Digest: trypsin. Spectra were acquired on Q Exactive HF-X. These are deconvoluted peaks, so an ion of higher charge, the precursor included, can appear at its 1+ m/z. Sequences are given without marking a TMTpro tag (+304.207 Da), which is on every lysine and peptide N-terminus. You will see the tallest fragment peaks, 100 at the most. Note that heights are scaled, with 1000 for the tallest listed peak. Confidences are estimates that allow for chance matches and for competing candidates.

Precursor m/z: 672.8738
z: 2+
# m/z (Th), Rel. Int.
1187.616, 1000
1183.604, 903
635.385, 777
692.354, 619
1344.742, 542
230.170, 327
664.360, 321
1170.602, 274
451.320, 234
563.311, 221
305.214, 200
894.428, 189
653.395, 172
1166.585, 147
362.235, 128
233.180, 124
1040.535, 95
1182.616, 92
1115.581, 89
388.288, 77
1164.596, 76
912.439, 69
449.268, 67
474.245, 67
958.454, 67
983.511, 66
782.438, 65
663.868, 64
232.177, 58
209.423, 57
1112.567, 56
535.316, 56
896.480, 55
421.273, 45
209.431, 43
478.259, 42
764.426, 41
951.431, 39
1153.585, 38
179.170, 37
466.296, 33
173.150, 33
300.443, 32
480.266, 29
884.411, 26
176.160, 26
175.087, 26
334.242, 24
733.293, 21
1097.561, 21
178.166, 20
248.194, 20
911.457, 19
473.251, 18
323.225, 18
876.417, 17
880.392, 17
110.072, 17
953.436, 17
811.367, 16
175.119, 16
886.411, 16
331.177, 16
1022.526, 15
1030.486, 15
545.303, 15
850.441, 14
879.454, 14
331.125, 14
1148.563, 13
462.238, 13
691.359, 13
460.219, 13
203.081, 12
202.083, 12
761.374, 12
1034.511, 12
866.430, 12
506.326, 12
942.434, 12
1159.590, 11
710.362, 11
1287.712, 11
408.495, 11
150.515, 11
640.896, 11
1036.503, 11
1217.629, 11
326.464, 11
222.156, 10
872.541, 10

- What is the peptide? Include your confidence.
  GSGGEW(ox)K (fairly high, 90%)

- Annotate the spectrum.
  202.083 internal SGG | 305.214 tag ion | 331.125 internal SGGE | 334.242 a1 | 362.235 b1 | 421.273 a2 | 449.268 b2 | 451.320 y1 | 535.316 a4 | 545.303 b4-H2O | 563.311 b4 | 635.385 y2-H2O | 653.395 y2 | 663.868 parent-H2O^2 | 664.360 parent-NH3^2 | 692.354 b5 | 764.426 y3-H2O | 782.438 y3 | 866.430 a6 | 876.417 b6-H2O | 879.454 y5-NH3 | 894.428 b6 | 896.480 y5 | 983.511 y6 | 1344.742 parent

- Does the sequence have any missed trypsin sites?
  There are none.

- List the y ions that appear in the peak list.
  y1, y2, y3, y5 and y6.

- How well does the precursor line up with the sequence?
  Since the calculated m/z is 672.8738, the error works out to 0.0 ppm.

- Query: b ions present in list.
  b1, b2, b4, b5 and b6.